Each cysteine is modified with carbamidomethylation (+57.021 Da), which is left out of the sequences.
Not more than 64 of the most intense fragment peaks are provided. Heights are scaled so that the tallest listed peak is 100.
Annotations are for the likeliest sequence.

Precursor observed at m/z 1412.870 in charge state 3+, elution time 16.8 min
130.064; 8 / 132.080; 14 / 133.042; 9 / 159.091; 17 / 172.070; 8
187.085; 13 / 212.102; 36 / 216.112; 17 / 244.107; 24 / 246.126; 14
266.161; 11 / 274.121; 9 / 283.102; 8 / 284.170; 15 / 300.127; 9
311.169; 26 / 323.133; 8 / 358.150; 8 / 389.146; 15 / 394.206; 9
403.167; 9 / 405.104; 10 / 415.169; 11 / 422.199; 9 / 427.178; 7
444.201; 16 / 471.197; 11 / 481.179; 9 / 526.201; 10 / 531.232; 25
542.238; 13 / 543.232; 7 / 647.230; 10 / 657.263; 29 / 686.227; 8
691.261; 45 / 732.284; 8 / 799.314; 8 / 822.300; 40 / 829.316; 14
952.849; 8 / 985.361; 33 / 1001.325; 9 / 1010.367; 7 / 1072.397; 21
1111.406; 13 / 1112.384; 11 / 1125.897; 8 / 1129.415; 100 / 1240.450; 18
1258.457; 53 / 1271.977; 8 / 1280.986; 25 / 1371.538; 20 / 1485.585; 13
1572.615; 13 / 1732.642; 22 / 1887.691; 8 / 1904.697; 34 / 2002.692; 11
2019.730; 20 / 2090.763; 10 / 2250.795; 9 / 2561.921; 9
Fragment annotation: 284.170 y2 +HK; 444.201 y3 +C; 531.232 y4 +S; 691.261 y5 +C; 822.300 y6 +M; 985.361 y7 +Y; 1072.397 y8 +S; 1129.415 y9 +G; 1258.457 y10 +E; 1371.538 y11 +L; 1485.585 y12 +N; 1572.615 y13 +S; 1732.642 y14 +C; 1904.697 y16 +GD; 952.849 y16++; 2019.730 y17 +N[Deamidated]; 1010.367 y17++; 2090.763 y18 +A; 2250.795 y19 +C; 1125.897 y19++; 1280.986 y22++ +PNV; 244.107 b2 +GW; 358.150 b3 +N; 415.169 b4 +G; 543.232 b5 +Q; 266.161 y2-H2O; 427.178 y3-NH3; 1111.406 y9-H2O; 1112.384 y9-NH3; 1240.450 y10-H2O; 2002.692 y17-NH3; 1271.977 y22-H2O++; 526.201 b5-NH3; 686.227 b6-NH3; 799.314 b7-NH3; 216.112 a2; 172.070 NG internal; 212.102 PN internal; 246.126 CL-CO internal; 274.121 CL internal; 300.127 NGQ internal; 311.169 PNV internal; 389.146 CLD internal; 405.104 DEC internal; 471.197 PNVC internal; 542.238 PNVCA internal; 657.263 PNVCAN[Deamidated] internal; 133.042 Imm-C(cam); 159.091 Imm-W
Best hit: GWNGQCLDVDECLEPNVCAN[Deamidated]GDCSNLEGSYMCSCHK
Match confidence: 99%
Molecular formula: C168H254N50O65S7 | Theoretical neutral mass: 4235.6152 Da | Matched intensity: 86% | Bonds covered: 22 of 35 | Taxon: Homo sapiens | Measured neutral mass: 4235.588 Da

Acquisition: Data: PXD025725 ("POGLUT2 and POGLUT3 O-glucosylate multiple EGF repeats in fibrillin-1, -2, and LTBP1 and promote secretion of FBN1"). Organism of origin: Homo sapiens. Sample details: strain: HEK293T; material: recombinant protein purified from conditioned medium; genotype: wild type; protein: LTBP1. Enzymatic digestion was performed using trypsin. These are HCD spectra acquired on Q Exactive.